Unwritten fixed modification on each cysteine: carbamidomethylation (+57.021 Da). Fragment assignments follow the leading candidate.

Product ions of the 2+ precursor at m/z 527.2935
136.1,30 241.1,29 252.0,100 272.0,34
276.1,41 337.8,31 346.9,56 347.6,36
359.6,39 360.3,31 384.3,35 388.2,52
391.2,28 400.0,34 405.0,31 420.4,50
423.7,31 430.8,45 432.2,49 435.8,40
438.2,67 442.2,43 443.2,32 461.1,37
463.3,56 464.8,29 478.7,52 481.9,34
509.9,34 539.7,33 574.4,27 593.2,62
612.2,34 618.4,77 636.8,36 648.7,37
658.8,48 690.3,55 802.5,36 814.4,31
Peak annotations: 252.0 [b2], 432.2 [y4], 618.4 [y6], 802.5 [y8]
Proposed sequence: HNLASVAVSR, probability 0.90
Mods: none
Molecular formula: C44H76N16O14
Matched intensity: 16%
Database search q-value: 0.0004
Order taken from the database: H1-N2, L3-A4, S5-V6, A7-R10

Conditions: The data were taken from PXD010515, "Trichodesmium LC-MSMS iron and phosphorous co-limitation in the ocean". Sampled organism(s): Trichodesmium erythraeum IMS101. Conditions of this sample: strain: IMS101. Proteolysis: trypsin. The instrument used was Orbitrap Fusion. The fragment scans are low resolution (about ±0.5 m/z).